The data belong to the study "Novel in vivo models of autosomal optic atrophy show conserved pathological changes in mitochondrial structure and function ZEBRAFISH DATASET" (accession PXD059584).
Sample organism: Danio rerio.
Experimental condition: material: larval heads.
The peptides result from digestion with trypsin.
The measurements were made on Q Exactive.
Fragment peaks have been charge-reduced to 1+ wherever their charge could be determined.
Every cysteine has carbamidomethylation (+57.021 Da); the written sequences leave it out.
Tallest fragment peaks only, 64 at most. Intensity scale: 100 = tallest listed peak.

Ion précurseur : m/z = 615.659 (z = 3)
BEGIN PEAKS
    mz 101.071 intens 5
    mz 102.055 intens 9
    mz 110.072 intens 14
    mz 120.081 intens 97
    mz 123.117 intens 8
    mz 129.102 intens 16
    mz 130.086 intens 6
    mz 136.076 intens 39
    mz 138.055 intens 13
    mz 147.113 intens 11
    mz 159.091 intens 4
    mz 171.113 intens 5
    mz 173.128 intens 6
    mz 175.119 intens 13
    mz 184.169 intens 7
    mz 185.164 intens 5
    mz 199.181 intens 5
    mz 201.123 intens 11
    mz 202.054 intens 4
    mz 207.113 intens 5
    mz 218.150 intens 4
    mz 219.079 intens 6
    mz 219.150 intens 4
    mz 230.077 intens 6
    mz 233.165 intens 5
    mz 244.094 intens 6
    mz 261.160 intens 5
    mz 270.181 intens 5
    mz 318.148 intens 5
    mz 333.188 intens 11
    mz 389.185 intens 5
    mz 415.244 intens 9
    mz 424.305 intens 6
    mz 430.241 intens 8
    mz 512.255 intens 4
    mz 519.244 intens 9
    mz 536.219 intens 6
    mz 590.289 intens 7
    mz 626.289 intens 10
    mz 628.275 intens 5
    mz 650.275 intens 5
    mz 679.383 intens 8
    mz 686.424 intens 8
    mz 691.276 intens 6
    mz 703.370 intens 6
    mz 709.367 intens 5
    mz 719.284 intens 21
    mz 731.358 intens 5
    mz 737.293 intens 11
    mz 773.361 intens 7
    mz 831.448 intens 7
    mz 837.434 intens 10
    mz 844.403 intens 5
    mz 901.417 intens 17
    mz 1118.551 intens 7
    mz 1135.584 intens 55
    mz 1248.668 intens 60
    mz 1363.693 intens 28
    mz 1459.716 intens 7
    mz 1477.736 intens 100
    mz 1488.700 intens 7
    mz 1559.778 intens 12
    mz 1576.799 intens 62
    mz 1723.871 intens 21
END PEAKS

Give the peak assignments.
102.06 = immonium E | 120.08 = immonium F | 129.10 = a2 | 130.09 = y1-NH3 | 136.08 = immonium Y | 147.11 = y1 | 201.12 = y2-NH3 | 218.15 = y2 | 270.18 = int GVL | 512.26 = y4 | 626.29 = y5 | 709.37 = y6-CH4SO | 773.36 = y6 | 831.45 = b8 | 844.40 = y7 | 901.42 = y8 | 1459.72 = y13-NH3

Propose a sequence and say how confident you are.
VGVLLGEYLGAFNFM(ox)AK, probability 99%